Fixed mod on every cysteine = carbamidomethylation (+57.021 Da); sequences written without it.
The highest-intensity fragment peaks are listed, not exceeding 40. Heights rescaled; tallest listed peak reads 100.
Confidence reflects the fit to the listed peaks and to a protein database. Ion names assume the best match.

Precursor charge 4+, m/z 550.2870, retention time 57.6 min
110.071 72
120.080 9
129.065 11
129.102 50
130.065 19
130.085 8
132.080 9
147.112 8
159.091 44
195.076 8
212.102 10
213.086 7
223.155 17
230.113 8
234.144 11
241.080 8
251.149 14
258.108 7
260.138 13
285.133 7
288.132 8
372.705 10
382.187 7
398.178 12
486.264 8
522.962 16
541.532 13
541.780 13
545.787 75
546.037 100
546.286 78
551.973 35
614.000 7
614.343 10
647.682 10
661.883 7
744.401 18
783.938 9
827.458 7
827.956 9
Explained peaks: y1 +K (147.11), y2 +S (234.14), y6 (744.40), y6²⁺ (372.71), y11²⁺ (661.88), y13²⁺ +PF (783.94), y13³⁺ (522.96), y14²⁺ +S (827.46), y14³⁺ (551.97), y15³⁺ +W (614.00), y16³⁺ +T (647.68), b2 +QE (258.11), y1-H2O (129.10), y1-NH3 (130.09), b2-NH3 (241.08), a2 (230.11), prec-H2O⁴⁺ (545.79), prec-NH3⁴⁺ (546.04), int(HI-CO) (223.16), int(HI) (251.15), int(TW-CO) (260.14), int(FH) (285.13), int(TW) (288.13), int(PFH) (382.19), Imm-H (110.07), Imm-F (120.08), Imm-W (159.09), prec-NH3⁴⁺ iso1 (546.29), y14²⁺ iso1 (827.96)
Top hit: QETWSPFHISLKPYHISK (high, 90%)
Mods: none
Molecular formula: C104H152N26O27
Precursor error: -6.0 ppm
Explained intensity: 85%
Protein's organism: Homo sapiens
Precursor neutral mass: 2197.119 Da
Order not shown by the fragments: Q1-E2, P6-F7, H8-K12, P13-I16

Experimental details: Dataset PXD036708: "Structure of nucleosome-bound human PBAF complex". Source organism: Homo sapiens. The sample: strain: Expi293F; material: purified recombinant PBAF complex bound to acetylated nucleosome; treatment: DSS cross-linking with ADP-BeF3. Protein digestion was performed with trypsin. Fragmentation by HCD; spectra measured on Q Exactive.